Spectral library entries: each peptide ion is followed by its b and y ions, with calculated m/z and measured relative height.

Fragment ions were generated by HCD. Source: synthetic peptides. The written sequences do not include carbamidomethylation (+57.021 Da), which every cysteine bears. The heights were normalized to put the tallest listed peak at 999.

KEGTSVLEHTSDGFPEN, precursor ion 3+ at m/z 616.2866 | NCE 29
mz[133.061] = 639 = y1
mz[258.145] = 20 = b2
mz[262.103] = 70 = y2
mz[359.156] = 689 = y3
mz[491.254] = 30 = b9++
mz[541.777] = 50 = b10++
mz[585.293] = 40 = b11++
mz[602.314] = 50 = b6
mz[642.807] = 100 = b12++
mz[671.318] = 559 = b13++
mz[715.398] = 40 = b7
mz[744.852] = 999 = b14++
mz[793.378] = 90 = b15++
mz[857.900] = 220 = b16++
mz[981.500] = 30 = b9

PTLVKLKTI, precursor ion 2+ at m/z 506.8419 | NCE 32
mz[132.102] = 280 = y1
mz[199.108] = 999 = b2
mz[233.150] = 549 = y2
mz[270.181] = 50 = b5++
mz[312.192] = 430 = b3
mz[361.245] = 300 = y3
mz[390.771] = 170 = b7++
mz[407.792] = 70 = y7++
mz[411.260] = 250 = b4
mz[441.295] = 450 = b8++
mz[458.315] = 210 = y8++
mz[474.329] = 200 = y4
mz[539.355] = 170 = b5
mz[602.424] = 589 = y5
mz[652.439] = 310 = b6
mz[701.492] = 649 = y6
mz[780.534] = 160 = b7
mz[814.576] = 649 = y7
mz[881.582] = 70 = b8
mz[915.624] = 639 = y8

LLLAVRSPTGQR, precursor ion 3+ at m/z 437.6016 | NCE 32
mz[175.119] = 50 = y1
mz[227.175] = 90 = b2
mz[401.220] = 10 = y7++
mz[450.754] = 60 = y8++
mz[486.273] = 280 = y9++
mz[542.815] = 999 = y10++
mz[558.299] = 40 = y5
mz[599.357] = 240 = y11++
mz[645.331] = 60 = y6

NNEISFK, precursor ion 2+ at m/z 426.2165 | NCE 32
mz[147.113] = 619 = y1
mz[229.093] = 150 = b2
mz[294.181] = 340 = y2
mz[358.136] = 70 = b3
mz[381.213] = 999 = y3
mz[494.297] = 519 = y4
mz[623.340] = 230 = y5
mz[737.383] = 140 = y6

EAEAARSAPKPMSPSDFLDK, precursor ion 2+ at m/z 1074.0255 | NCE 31
mz[147.113] = 59 = y1
mz[201.087] = 59 = b2
mz[262.140] = 176 = y2
mz[375.224] = 176 = y3
mz[522.292] = 529 = y4
mz[628.305] = 118 = b6
mz[637.319] = 118 = y5
mz[715.337] = 59 = b7
mz[755.870] = 59 = b15++
mz[786.374] = 529 = b8
mz[813.383] = 235 = b16++
mz[821.404] = 470 = y7
mz[886.917] = 59 = b17++
mz[908.436] = 235 = y8
mz[909.464] = 235 = y17++
mz[943.459] = 118 = b18++
mz[1000.973] = 881 = b19++
mz[1009.504] = 118 = y19++
mz[1011.522] = 999 = b10
mz[1136.529] = 588 = y10
mz[1239.615] = 176 = b12
mz[1326.647] = 176 = b13
mz[1361.677] = 118 = y12
mz[1625.759] = 235 = b16

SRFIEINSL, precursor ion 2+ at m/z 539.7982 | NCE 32
mz[132.102] = 190 = y1
mz[219.134] = 350 = y2
mz[244.140] = 50 = b2
mz[317.171] = 30 = b5++
mz[333.177] = 30 = y3
mz[391.209] = 70 = b3
mz[474.251] = 40 = b8++
mz[504.293] = 220 = b4
mz[633.336] = 999 = b5
mz[746.420] = 490 = b6
mz[860.462] = 529 = b7
mz[947.495] = 120 = b8

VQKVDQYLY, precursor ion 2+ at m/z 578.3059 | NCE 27
mz[182.081] = 609 = y1
mz[228.134] = 280 = b2
mz[285.666] = 10 = b5++
mz[295.165] = 519 = y2
mz[349.695] = 30 = b6++
mz[356.229] = 50 = b3
mz[431.227] = 270 = b7++
mz[455.298] = 90 = b4
mz[458.229] = 40 = y3
mz[487.769] = 80 = b8++
mz[528.772] = 10 = y8++
mz[570.325] = 100 = b5
mz[698.383] = 270 = b6
mz[861.446] = 999 = b7
mz[928.477] = 430 = y7
mz[974.531] = 270 = b8
mz[1056.536] = 80 = y8

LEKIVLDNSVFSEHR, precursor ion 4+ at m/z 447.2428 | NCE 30
mz[156.593] = 30 = y2++
mz[175.119] = 160 = y1
mz[243.134] = 140 = b2
mz[264.630] = 80 = y4++
mz[292.194] = 30 = b5++
mz[312.178] = 320 = y2
mz[338.164] = 400 = y5++
mz[371.229] = 150 = b3
mz[387.698] = 120 = y6++
mz[401.863] = 10 = y10+++
mz[406.250] = 50 = b7++
mz[431.214] = 140 = y7++
mz[441.220] = 170 = y3
mz[463.271] = 30 = b8++
mz[484.313] = 210 = b4
mz[488.236] = 130 = y8++
mz[506.787] = 40 = b9++
mz[515.279] = 40 = y13+++
mz[528.253] = 659 = y4
mz[545.749] = 220 = y9++
mz[558.293] = 20 = y14+++
mz[583.381] = 240 = b5
mz[602.291] = 110 = y10++
mz[651.826] = 50 = y11++
mz[675.321] = 999 = y5
mz[696.465] = 30 = b6
mz[708.367] = 30 = y12++
mz[774.389] = 130 = y6
mz[811.492] = 40 = b7
mz[861.421] = 70 = y7
mz[925.535] = 10 = b8
mz[975.464] = 20 = y8
mz[1012.567] = 20 = b9
mz[1090.491] = 20 = y9

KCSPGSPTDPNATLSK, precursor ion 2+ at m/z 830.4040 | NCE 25
mz[730.409] = 999 = y7
mz[930.399] = 999 = b9
mz[1043.537] = 400 = y10
mz[1284.643] = 400 = y13

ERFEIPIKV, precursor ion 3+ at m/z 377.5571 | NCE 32
mz[118.086] = 60 = y1
mz[228.663] = 190 = y4++
mz[246.181] = 639 = y2
mz[286.151] = 160 = b2
mz[359.265] = 90 = y3
mz[433.219] = 130 = b3
mz[456.318] = 380 = y4
mz[562.262] = 999 = b4
mz[569.402] = 70 = y5
mz[675.346] = 40 = b5

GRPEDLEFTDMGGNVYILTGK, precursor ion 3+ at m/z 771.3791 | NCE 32
mz[147.113] = 60 = y1
mz[204.134] = 230 = y2
mz[214.130] = 90 = b2
mz[305.182] = 420 = y3
mz[334.672] = 20 = b6++
mz[399.193] = 100 = b7++
mz[418.266] = 430 = y4
mz[440.225] = 40 = b4
mz[472.727] = 140 = b8++
mz[523.251] = 120 = b9++
mz[531.350] = 230 = y5
mz[555.252] = 250 = b5
mz[576.808] = 10 = y11++
mz[580.765] = 70 = b10++
mz[646.285] = 50 = b11++
mz[668.336] = 220 = b6
mz[674.796] = 30 = b12++
mz[694.413] = 420 = y6
mz[703.306] = 20 = b13++
mz[760.328] = 40 = b14++
mz[793.482] = 140 = y7
mz[797.379] = 999 = b7
mz[809.862] = 100 = b15++
mz[907.525] = 90 = y8
mz[944.447] = 270 = b8
mz[964.546] = 200 = y9
mz[1001.477] = 30 = y18++
mz[1021.568] = 589 = y10
mz[1045.495] = 70 = b9
mz[1152.608] = 130 = y11
mz[1160.522] = 659 = b10
mz[1267.635] = 120 = y12
mz[1291.562] = 40 = b11
mz[1348.584] = 20 = b12
mz[1368.683] = 50 = y13
mz[1405.605] = 40 = b13
mz[1519.648] = 30 = b14
mz[1618.717] = 20 = b15

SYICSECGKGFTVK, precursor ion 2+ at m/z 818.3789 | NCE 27
mz[147.113] = 200 = y1
mz[246.181] = 120 = y2
mz[251.103] = 779 = b2
mz[347.229] = 110 = y3
mz[364.187] = 290 = b3
mz[551.319] = 280 = y5
mz[636.789] = 839 = y11++
mz[679.414] = 70 = y6
mz[693.331] = 999 = y12++
mz[736.435] = 130 = y7
mz[774.863] = 110 = y13++
mz[896.466] = 360 = y8
mz[1112.541] = 679 = y10
mz[1142.460] = 110 = b10
mz[1272.571] = 949 = y11
mz[1289.529] = 70 = b11
mz[1385.655] = 220 = y12
mz[1390.577] = 110 = b12
mz[1489.645] = 150 = b13

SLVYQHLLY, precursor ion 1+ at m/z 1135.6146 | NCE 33
mz[201.123] = 380 = b2
mz[300.192] = 699 = b3
mz[463.255] = 230 = b4
mz[545.308] = 310 = y4
mz[591.314] = 220 = b5
mz[728.373] = 999 = b6
mz[836.430] = 40 = y6
mz[841.457] = 619 = b7
mz[954.541] = 200 = b8